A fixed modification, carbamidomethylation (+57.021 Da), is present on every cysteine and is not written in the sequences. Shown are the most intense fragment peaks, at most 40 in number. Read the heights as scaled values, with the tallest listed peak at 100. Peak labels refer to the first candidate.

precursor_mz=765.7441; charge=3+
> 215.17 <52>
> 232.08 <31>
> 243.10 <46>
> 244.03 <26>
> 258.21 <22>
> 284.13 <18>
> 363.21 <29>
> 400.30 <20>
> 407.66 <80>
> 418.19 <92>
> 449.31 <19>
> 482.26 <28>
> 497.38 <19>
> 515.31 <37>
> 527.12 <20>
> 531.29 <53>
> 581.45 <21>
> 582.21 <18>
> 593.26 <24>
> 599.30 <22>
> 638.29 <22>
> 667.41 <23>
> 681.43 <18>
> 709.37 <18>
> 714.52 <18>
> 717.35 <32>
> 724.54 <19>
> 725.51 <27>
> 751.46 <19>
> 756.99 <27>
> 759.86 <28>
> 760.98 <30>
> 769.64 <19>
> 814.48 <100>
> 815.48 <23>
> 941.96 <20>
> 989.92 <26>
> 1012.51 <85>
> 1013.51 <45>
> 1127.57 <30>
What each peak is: y2 +GR 232.08; y3 +W 418.19; y4 +I 531.29; y5 +W 717.35; y6 +P 814.48; y6 2+ 407.66; y8 +PT 1012.51; y9 +D 1127.57; b2 +EI 243.10; b6 599.30; b5-H2O 482.26; b7-H2O 638.29; b8-H2O 751.46; a2 215.17; prec-H2O 3+ 759.86; y6 iso1 815.48; y8 iso1 1013.51
Likeliest peptide: EIVTGVGILGTQDPTPWIWGR (prob. 0.99)
Modified residues: none | Molecular formula: C106H163N27O30 | Precursor error: +2.0 ppm | Intensity explained: 60% | Bond coverage: 9 of 20 | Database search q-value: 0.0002 | Measured neutral mass: 2294.210 Da

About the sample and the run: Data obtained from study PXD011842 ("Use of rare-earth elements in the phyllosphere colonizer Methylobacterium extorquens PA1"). The biological source of the sample is Methylorubrum extorquens PA1. Recorded for this sample: strain: PA1; material: bacterial cells; setting: in planta (Arabidopsis thaliana phyllosphere). The protease used was trypsin. MS/MS on Orbitrap Fusion, fragmentation by HCD. Low-resolution MS/MS; allow 0.5 m/z on fragment masses.